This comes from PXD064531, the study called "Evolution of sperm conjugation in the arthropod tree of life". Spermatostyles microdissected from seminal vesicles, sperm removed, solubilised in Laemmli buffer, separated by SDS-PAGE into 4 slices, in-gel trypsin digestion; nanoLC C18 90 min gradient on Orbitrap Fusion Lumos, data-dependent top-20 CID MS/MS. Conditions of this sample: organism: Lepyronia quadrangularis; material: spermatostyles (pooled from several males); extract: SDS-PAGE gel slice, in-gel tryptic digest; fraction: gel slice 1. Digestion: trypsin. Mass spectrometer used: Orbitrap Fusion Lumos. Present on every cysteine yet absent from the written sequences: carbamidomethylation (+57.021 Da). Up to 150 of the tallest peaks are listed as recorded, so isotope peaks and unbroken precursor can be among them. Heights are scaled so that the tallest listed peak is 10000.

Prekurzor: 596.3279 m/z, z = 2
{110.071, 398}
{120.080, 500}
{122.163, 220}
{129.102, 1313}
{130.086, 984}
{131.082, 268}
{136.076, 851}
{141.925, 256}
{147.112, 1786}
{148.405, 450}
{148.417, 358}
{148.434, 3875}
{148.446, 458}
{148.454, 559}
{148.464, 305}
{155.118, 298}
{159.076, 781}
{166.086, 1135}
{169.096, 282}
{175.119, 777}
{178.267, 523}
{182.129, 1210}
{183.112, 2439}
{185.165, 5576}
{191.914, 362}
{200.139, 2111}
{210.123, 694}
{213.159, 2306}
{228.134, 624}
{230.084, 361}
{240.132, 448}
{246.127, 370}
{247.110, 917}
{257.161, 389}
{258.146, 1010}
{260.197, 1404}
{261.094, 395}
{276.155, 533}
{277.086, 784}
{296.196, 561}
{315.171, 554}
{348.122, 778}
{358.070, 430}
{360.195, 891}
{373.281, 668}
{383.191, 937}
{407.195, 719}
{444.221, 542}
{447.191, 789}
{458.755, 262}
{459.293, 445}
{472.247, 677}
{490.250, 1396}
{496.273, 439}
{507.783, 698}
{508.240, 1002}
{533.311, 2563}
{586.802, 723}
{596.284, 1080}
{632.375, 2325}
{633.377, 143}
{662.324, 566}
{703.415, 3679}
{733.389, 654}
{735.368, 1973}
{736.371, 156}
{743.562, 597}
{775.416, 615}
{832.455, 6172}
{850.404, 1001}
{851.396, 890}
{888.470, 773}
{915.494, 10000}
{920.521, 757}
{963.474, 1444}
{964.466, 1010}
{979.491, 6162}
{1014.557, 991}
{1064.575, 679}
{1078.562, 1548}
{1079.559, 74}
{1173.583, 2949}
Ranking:
- LVM[+15.9949]EAVCILK (near certain)
Modifications: oxidation on M3; Mass error: +0.8 ppm; Backbone bonds with an ion: 9 of 9; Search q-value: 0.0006; Protein: AAA+ ATPase domain-containing protein (g.36594, A0A1B6F584); Residues the ladder does not order: none
Marked peaks:
ion	m/z
y1-H2O	129.102
y1-NH3	130.086
y1	147.112
a2	185.165
b2	213.159
y2	260.197
b3-CH4SO	296.196
int. M[+15.9949]EA	348.122
b3	360.195
y3	373.281
int. VM[+15.9949]EA	447.191
y8++	490.250
b5-CH4SO	496.273
y4	533.311
y5	632.375
y5 iso1	633.377
y6	703.415
y7	832.455
y8-CH4SO	915.494
y8	979.491
y9-CH4SO	1014.557
y9	1078.562
y9 iso1	1079.559